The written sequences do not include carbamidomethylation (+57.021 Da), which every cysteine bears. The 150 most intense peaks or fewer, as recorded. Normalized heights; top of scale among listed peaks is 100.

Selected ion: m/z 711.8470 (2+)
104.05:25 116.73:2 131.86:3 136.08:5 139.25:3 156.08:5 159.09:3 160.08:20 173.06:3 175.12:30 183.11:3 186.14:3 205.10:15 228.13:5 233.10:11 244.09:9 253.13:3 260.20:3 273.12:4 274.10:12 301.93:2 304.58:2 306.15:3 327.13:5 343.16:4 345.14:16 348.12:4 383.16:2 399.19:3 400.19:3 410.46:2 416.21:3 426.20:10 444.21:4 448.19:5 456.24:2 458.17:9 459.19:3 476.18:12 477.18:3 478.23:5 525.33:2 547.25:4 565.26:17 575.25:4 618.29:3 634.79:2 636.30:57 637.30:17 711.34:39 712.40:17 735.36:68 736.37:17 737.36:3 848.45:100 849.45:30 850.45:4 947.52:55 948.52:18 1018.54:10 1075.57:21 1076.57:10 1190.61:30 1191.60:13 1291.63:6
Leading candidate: MTDGAVLVASSTDR
Conf.: secure
Competing matches: none in contention
Calculated mass: 1421.6820 Da
Error: -1.8 ppm
Intensity explained: 80%
Bond coverage: 10 of 13
Protein match: Pyruvate kinase (pyk, A0AAP3YCB4)
Protein positions: 504-517
Observed mass: 1421.679 Da
Residues the ladder does not order: M1-T2, S11-D13
Peak identities: 104.05 is Imm-M, 173.06 is internal-DG, 175.12 is y1, 205.10 is a2, 228.13 is internal-GAV, 233.10 is b2, 244.09 is internal-DGA, 273.12 is y2-NH3, 274.10 is internal-TDG, 343.16 is internal-DGAV, 345.14 is internal-TDGA, 348.12 is b3, 416.21 is y8-NH3++, 448.19 is a5, 458.17 is b5-H2O, 476.18 is b5, 477.18 is b5 isotope, 478.23 is y4, 547.25 is y5-H2O, 565.26 is y5, 575.25 is b6, 618.29 is y6-H2O, 636.30 is y6, 637.30 is y6 isotope, 735.36 is y7, 736.37 is y7 isotope, 848.45 is y8, 849.45 is y8 isotope, 850.45 is y8 2nd isotope, 947.52 is y9, 948.52 is y9 isotope, 1018.54 is y10, 1075.57 is y11, 1076.57 is y11 isotope, 1190.61 is y12, 1191.60 is y12 isotope

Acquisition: Source species: Bacillus amyloliquefaciens. Culture supernatant proteins precipitated with ammonium sulfate, FASP digestion with trypsin, C18 desalting; nanoLC-MS/MS on C18 (60 min gradient) with Q Exactive, positive mode, data-dependent top10 HCD. Sample conditions: strain: Ba168 (CGMCC 6462); material: culture supernatant proteins; medium: inorganic nitrogen medium (glucose, ammonium sulfate); time: 72 h; extract: ammonium sulfate precipitate, tryptic digest. Protease used: trypsin. Instrument = Q Exactive.